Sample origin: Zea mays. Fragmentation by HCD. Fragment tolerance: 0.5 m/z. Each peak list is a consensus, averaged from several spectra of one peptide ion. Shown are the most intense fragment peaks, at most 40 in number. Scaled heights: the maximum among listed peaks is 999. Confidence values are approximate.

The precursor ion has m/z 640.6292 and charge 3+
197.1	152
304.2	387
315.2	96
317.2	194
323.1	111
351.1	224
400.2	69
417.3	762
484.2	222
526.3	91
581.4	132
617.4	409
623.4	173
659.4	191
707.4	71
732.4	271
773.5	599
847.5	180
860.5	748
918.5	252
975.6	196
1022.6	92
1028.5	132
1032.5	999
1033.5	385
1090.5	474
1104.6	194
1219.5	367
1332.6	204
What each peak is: 1090.5 [y10], 617.4 [y5], 1219.5 [y11], 732.4 [y6], 918.5 [y8], 1332.6 [y12], 317.2 [y3], 847.5 [y7]
Interpretation: SVSSVQLEGDADDHYAAR
Probability: 0.99
Modified residues: none | Theoretical neutral mass: 1918.8657 Da | Cleavages seen: 8 of 17